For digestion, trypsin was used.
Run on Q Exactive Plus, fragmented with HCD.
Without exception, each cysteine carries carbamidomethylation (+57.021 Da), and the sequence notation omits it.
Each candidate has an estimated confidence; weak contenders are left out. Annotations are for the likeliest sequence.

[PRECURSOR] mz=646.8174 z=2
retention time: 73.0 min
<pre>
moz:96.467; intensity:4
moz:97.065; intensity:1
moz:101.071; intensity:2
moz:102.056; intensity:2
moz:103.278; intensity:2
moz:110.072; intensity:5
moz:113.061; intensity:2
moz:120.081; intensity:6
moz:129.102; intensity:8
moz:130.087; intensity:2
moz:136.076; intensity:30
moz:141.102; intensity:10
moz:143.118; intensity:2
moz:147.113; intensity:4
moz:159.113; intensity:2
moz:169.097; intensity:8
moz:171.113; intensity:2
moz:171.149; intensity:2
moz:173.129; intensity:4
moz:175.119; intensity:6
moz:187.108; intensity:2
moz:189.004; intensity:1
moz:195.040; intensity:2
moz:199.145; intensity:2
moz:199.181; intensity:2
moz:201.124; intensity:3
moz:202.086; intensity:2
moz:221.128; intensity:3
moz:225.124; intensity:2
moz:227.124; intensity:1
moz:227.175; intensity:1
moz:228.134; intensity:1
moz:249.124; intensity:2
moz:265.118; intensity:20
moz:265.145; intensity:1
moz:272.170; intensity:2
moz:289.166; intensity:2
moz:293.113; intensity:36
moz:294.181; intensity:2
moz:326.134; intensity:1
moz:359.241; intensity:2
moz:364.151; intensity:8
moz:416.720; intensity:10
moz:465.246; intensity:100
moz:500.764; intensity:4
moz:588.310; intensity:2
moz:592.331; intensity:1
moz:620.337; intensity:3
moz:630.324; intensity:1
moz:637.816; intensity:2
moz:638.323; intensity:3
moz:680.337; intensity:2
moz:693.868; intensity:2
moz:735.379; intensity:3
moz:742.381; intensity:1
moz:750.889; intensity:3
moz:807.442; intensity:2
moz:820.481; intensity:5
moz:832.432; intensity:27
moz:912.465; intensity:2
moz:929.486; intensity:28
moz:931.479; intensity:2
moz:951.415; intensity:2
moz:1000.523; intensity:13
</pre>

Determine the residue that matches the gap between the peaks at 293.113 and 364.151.
The gap equals 71.038 and corresponds to alanine (A), which has a residue mass of 71.037.

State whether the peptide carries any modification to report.
None.

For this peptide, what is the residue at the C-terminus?
R (arginine).

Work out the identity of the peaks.
  175.119 y1 +R
  359.241 y3 +LA
  588.310 y5 +ND
  735.379 y6 +F
  832.432 y7 +P
  416.720 y7^2+
  929.486 y8 +P
  465.246 y8^2+
  1000.523 y9 +A
  500.764 y9^2+
  293.113 b2 +YE
  364.151 b3 +A
  912.465 y8-NH3
  265.118 a2
  637.816 p-H2O^2+
  141.102 AP-CO internal
  169.097 AP internal
  102.056 imm. E
  120.081 imm. F
  136.076 imm. Y
  638.323 p-H2O^2+ M+1

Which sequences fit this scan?
  YEAPPFNDLAR (very high, 99%)